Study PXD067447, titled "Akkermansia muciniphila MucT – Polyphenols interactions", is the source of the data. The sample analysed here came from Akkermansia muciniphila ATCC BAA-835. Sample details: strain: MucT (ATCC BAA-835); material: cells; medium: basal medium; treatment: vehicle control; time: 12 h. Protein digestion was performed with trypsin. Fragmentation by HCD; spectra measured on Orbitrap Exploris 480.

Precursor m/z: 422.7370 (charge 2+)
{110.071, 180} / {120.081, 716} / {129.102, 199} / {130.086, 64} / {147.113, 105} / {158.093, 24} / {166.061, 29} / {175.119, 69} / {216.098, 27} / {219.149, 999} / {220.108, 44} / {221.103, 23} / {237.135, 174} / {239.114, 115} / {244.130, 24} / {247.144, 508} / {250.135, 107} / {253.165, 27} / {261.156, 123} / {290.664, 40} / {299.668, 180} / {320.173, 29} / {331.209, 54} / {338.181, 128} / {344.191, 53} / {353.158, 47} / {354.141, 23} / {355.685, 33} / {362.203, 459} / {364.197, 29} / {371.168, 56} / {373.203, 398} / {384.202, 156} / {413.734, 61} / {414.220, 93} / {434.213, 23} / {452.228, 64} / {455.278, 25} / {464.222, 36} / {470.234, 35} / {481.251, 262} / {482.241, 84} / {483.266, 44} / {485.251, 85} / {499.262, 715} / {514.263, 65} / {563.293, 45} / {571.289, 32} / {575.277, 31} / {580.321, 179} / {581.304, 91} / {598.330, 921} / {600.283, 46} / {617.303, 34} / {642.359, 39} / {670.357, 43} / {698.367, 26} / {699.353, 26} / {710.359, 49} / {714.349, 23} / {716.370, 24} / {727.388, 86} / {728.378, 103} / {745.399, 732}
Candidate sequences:
1. VFVHTNK (0.99)
Mods: none
Protein match: assimilatory sulfite reductase (NADPH) (Amuc_0631, B2UPJ1)
Location: 215-221
Taxon: Akkermansia muciniphila
Peak annotations:
{110.071, 180} = imm. H / {120.081, 716} = imm. F / {129.102, 199} = y(1)-H2O / {130.086, 64} = y(1)-NH3 / {147.113, 105} = y(1) / {158.093, 24} = unassigned / {166.061, 29} = unassigned / {175.119, 69} = unassigned / {216.098, 27} = int(TN) / {219.149, 999} = a(2) / {220.108, 44} = unassigned / {221.103, 23} = int(HT-H2O) / {237.135, 174} = int(VH) / {239.114, 115} = int(HT) / {244.130, 24} = y(2)-NH3 / {247.144, 508} = b(2) / {250.135, 107} = y(4) 2+ / {253.165, 27} = unassigned / {261.156, 123} = y(2) / {290.664, 40} = y(5)-H2O 2+ / {299.668, 180} = y(5) 2+ / {320.173, 29} = int(VHT-H2O) / {331.209, 54} = unassigned / {338.181, 128} = int(VHT) / {344.191, 53} = y(3)-H2O / {353.158, 47} = int(HTN) / {354.141, 23} = unassigned / {355.685, 33} = unassigned / {362.203, 459} = y(3) / {364.197, 29} = y(6)-H2O 2+ / {371.168, 56} = unassigned / {373.203, 398} = y(6) 2+ / {384.202, 156} = int(FVH) / {413.734, 61} = precursor-H2O 2+ / {414.220, 93} = precursor-NH3 2+ / {434.213, 23} = unassigned / {452.228, 64} = int(VHTN) / {455.278, 25} = a(4) / {464.222, 36} = unassigned / {470.234, 35} = unassigned / {481.251, 262} = y(4)-H2O / {482.241, 84} = unassigned / {483.266, 44} = b(4) / {485.251, 85} = int(FVHT) / {499.262, 715} = y(4) / {514.263, 65} = unassigned / {563.293, 45} = unassigned / {571.289, 32} = unassigned / {575.277, 31} = unassigned / {580.321, 179} = y(5)-H2O / {581.304, 91} = y(5)-NH3 / {598.330, 921} = y(5) / {600.283, 46} = unassigned / {617.303, 34} = unassigned / {642.359, 39} = unassigned / {670.357, 43} = unassigned / {698.367, 26} = b(6) / {699.353, 26} = unassigned / {710.359, 49} = unassigned / {714.349, 23} = unassigned / {716.370, 24} = unassigned / {727.388, 86} = y(6)-H2O / {728.378, 103} = y(6)-NH3 / {745.399, 732} = y(6)